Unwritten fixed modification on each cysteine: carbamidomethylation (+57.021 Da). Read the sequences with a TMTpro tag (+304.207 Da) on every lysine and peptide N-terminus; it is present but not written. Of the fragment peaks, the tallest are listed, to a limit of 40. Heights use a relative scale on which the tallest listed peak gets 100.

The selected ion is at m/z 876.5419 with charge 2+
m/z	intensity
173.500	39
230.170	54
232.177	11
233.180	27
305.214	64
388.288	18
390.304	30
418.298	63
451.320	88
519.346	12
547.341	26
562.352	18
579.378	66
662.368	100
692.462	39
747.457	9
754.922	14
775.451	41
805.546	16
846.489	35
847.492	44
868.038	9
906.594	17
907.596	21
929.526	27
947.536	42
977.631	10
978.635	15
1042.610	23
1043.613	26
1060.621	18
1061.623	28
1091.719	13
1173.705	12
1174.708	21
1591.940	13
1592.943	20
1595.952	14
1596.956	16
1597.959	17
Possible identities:
1. LEDLATLIQK 99%
Chemical formula: C67[13C]14H140N14[15N]4O23 | Theoretical neutral mass: 1751.0690 Da | Protein match: Unconventional myosin-Ib (Myo1b, Q05096) | Order not fixed by the main ion series: none
Explained peaks:
173.500	39	unknown
230.170	54	unknown
232.177	11	unknown
233.180	27	unknown
305.214	64	whole tag
388.288	18	unknown
390.304	30	a(1)
418.298	63	b(1)
451.320	88	y(1)
519.346	12	a(2)
547.341	26	b(2)
562.352	18	y(2)-NH3
579.378	66	y(2)
662.368	100	b(3)
692.462	39	y(3)
747.457	9	a(4)
754.922	14	unknown
775.451	41	b(4)
805.546	16	y(4)
846.489	35	b(5)
847.492	44	unknown
868.038	9	unknown
906.594	17	y(5)
907.596	21	unknown
929.526	27	b(6)-H2O
947.536	42	b(6)
977.631	10	y(6)
978.635	15	unknown
1042.610	23	b(7)-H2O
1043.613	26	b(7)-H2O M+1
1060.621	18	b(7)
1061.623	28	unknown
1091.719	13	unknown
1173.705	12	b(8)
1174.708	21	unknown
1591.940	13	unknown
1592.943	20	unknown
1595.952	14	unknown
1596.956	16	unknown
1597.959	17	unknown

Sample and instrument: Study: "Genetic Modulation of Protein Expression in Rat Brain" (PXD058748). The biological material was derived from Rattus norvegicus. Brain proteomes of two parental rat strains and 29 HXB/BXH recombinant inbred strains were profiled by TMT-based proteomics to map genetic regulation of protein expression. Runs are fractions of pooled TMT-labelled samples, so individual strains are mixed within each run. Sample details: material: whole brain. Digestion was done with trypsin. Mass spectrometer: Orbitrap Fusion. Fragmentation method: HCD.